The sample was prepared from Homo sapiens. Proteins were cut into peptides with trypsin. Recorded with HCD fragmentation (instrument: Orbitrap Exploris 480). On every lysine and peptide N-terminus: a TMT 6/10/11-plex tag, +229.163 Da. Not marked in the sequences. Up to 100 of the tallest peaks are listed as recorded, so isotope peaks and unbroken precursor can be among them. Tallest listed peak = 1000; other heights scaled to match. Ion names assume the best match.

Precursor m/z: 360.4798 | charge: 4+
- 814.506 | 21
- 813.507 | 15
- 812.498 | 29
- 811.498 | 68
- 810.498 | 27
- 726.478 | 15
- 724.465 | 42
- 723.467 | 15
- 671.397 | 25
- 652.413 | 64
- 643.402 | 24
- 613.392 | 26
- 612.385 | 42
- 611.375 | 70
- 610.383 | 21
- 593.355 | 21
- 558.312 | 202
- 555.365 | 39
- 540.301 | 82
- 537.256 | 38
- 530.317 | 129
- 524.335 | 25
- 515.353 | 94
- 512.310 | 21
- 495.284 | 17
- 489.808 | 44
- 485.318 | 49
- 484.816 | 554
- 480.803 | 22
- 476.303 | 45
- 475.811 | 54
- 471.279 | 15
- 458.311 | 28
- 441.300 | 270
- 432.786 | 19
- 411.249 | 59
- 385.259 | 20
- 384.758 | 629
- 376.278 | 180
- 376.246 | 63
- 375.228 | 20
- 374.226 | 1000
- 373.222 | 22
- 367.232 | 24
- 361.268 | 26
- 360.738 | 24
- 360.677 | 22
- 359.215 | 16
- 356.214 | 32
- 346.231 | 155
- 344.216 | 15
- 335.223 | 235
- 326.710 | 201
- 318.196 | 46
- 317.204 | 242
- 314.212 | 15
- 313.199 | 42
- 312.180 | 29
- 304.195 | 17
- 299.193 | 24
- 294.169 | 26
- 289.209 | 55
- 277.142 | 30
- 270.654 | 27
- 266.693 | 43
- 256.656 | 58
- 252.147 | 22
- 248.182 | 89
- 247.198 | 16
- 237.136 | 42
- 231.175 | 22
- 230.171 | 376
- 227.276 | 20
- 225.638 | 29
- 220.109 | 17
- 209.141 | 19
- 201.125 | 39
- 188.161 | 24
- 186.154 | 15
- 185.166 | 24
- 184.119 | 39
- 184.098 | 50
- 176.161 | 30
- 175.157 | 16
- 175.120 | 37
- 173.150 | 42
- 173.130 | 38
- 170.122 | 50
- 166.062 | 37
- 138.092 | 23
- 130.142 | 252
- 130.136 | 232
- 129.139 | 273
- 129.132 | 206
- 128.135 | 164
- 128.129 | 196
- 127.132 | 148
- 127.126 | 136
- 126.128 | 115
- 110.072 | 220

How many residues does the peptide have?
9 residues.

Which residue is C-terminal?
Lysine, i.e. K.

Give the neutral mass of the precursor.
1437.890 Da; that is (m/z − 1.00728) times 4.

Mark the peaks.
110.07 (imm(H)); 126.13 (reporter); 127.13 (reporter); 127.13 (reporter); 128.13 (reporter); 128.14 (reporter); 129.13 (reporter); 129.14 (reporter); 130.14 (reporter); 130.14 (reporter); 173.13 (int SI-CO); 201.13 (int SI); 209.14 (int VH-CO); 230.17 (cleaved tag); 231.18 (cleaved tag isotope); 237.14 (int VH); 266.69 (y2 2+); 289.21 (a1); 294.17 (int HR); 317.20 (b1); 326.71 (y3-NH3 2+); 335.22 (y3 2+); 346.23 (a2); 356.21 (b2-H2O); 374.23 (b2); 375.23 (b2 isotope); 376.25 (y4-NH3 2+); 376.28 (y1); 384.76 (y4 2+); 385.26 (y4 2+ isotope); 432.79 (y5-NH3 2+); 441.30 (y5 2+); 471.28 (b3); 475.81 (y6-H2O 2+); 476.30 (y6-NH3 2+); 484.82 (y6 2+); 485.32 (y6 2+ isotope); 515.35 (y2-NH3); 524.34 (y7-H2O 2+); 530.32 (a4); 540.30 (b4-H2O); 558.31 (b4); 643.40 (a5); 652.41 (y3-NH3); 671.40 (b5)

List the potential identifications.
1. SGPSIVHRK (0.99)

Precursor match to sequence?
Calculation gives m/z 360.4778, hence an error of +5.5 ppm.

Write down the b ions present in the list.
b1, b2, b3, b4 and b5.

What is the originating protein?
Actin, cytoplasmic 2 (ACTG1, P63261), residues 365 to 373; the same sequence is also encoded elsewhere (other genes: 6).